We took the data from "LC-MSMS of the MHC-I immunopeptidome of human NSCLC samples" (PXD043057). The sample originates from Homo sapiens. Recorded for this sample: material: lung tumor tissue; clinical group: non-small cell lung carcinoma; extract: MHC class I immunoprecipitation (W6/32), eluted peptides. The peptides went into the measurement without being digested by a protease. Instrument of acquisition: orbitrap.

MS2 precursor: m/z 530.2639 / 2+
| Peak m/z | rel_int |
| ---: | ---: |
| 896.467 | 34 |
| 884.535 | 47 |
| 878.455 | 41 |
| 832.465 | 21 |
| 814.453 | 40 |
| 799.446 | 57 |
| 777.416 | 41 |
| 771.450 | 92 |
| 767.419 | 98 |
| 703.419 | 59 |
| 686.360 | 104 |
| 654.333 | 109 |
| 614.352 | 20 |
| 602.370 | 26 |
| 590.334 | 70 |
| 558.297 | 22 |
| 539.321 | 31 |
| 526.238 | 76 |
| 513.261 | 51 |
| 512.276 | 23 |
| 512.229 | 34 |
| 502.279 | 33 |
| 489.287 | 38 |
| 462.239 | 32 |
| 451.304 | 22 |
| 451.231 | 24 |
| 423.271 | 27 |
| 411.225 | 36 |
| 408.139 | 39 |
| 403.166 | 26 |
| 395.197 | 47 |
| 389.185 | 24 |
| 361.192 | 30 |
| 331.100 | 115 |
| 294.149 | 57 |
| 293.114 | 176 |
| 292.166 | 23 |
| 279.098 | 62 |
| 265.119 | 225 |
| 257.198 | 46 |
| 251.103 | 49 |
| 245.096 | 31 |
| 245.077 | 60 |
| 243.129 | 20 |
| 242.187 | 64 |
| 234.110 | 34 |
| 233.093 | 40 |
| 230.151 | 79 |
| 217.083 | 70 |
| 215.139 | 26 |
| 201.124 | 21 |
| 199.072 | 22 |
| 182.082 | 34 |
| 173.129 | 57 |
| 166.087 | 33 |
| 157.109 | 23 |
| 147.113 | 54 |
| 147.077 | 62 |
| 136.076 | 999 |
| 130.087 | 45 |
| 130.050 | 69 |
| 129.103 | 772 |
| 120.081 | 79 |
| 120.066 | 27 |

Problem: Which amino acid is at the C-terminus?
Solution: M = methionine.

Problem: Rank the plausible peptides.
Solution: YEIKMTKM[Oxidation]
Match confidence: 0.85
Competing matches: YEIKM[Oxidation]TKM [0.10]
The fragments leave the site open.

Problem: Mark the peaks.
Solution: 136.076 [Y immonium]; 230.151 [y(2)-CH4SO]; 265.119 [a(2)]; 293.114 [b(2)]; 294.149 [y(2)]; 361.192 [internal KMT]; 395.197 [y(3)]; 462.239 [y(4)-CH4SO]; 489.287 [internal KMTK]; 526.238 [y(4)]; 590.334 [y(5)-CH4SO]; 654.333 [y(5)]; 703.419 [y(6)-CH4SO]; 767.419 [y(6)]; 832.465 [y(7)-CH4SO]; 878.455 [y(7)-H2O]; 896.467 [y(7)]

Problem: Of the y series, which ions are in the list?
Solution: y2, y3, y4, y5, y6 and y7.

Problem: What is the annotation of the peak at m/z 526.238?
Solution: m/z 526.238 = y(4); the last 4 residues (MTKM), charge 1+.